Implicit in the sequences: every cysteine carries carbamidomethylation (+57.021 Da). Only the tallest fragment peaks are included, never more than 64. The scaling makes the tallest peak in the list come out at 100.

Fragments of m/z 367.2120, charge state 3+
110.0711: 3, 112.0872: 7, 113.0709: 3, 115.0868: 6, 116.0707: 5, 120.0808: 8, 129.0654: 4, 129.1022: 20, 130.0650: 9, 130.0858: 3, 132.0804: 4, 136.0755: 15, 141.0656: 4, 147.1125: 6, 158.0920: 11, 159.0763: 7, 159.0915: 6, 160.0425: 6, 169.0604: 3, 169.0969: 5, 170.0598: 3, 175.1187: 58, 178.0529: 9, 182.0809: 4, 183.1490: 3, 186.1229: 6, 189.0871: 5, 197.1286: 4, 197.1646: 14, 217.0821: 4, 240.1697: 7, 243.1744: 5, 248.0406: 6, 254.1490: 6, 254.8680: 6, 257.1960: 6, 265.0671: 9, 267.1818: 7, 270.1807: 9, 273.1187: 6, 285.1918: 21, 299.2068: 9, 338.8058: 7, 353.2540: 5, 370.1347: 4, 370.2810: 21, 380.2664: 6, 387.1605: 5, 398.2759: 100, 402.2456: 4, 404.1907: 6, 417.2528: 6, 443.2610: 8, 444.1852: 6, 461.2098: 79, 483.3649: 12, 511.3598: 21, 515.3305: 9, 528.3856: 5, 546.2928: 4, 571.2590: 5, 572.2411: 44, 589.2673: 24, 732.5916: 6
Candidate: KGVLIQGNDR - 0.99
Theoretical neutral mass: 1098.6146 Da; Mass error: -0.3 ppm; Share of listed intensity explained: 64%; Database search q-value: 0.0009; Protein: Elongation factor G (fusA, Q31PV4); Protein positions: 246-255; Protein's organism: Synechococcus elongatus; Neutral mass: 1098.614 Da; Order not fixed by the main ion series: K1-G2, N8-D9
Annotated peaks: immonium R-NH3 at 112.0872, y1-NH3+ at 158.0920, b2-NH3+ at 169.0969, y1+ at 175.1187, b2+ at 186.1229, a3+ at 257.1960, b3-H2O+ at 267.1818, internal GVL at 270.1807, y2-NH3+ at 273.1187, b3+ at 285.1918, a4+ at 370.2810, b4-H2O+ at 380.2664, y3-NH3+ at 387.1605, b4+ at 398.2759, y3+ at 404.1907, y4-NH3+ at 444.1852, y4+ at 461.2098, a5+ at 483.3649, b5+ at 511.3598, y5-H2O+ at 571.2590, y5-NH3+ at 572.2411, y5+ at 589.2673

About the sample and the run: The biological material was derived from Synechococcus elongatus PCC 7942 = FACHB-805. The sample: strain: PCC 7942; material: cells; genotype: sucrose export strain (CscB-SPS); extract: streptavidin-enriched biotinylated proteins; comparison: ManS-APEX2 bait versus parent strain without fusion. Proteins were subjected to digestion with trypsin. The instrument used was Q Exactive. Where isotope peaks gave a fragment's charge, it was converted to its singly charged m/z.